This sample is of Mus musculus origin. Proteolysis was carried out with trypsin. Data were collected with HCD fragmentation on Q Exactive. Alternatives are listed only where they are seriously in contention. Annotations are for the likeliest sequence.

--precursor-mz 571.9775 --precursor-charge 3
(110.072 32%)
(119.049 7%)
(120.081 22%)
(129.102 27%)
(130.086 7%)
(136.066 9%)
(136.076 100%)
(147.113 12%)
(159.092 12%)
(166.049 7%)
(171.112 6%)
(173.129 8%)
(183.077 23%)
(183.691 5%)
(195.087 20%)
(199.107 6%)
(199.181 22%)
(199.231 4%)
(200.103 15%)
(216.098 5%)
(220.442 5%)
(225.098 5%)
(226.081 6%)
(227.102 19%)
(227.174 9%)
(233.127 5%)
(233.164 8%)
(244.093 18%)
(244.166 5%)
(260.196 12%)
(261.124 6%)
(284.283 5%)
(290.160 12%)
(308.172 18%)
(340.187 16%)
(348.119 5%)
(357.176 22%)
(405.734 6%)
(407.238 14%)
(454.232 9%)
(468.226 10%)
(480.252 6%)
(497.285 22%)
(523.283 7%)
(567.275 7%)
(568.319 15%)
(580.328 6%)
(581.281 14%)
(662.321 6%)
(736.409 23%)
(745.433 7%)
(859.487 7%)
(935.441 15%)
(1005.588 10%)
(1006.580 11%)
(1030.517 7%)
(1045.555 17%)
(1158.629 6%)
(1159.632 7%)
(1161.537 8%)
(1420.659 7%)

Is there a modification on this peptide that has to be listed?
No, nothing to report.

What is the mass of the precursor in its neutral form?
From (m/z − 1.00728) × 3 we get 1712.911 Da.

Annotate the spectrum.
147.113 → y1
260.196 → y2
745.433 → y6
859.487 → y7
1045.555 → y8
523.283 → y8^2
1158.629 → y9
200.103 → b2
129.102 → y1-18
130.086 → y1-17
308.172 → y5-17^2
183.077 → b2-17
159.092 → Imm-W
1159.632 → y9+i

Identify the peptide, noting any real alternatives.
AQNELIWNIKDELK - confident, 99%

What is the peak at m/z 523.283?
m/z 523.283 corresponds to y8^2, i.e. the last 8 residues (WNIKDELK), charge 2+.

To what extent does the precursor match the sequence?
The calculated m/z comes out at 571.9772, for an error of +0.5 ppm.

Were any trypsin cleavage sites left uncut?
1 missed: after K10.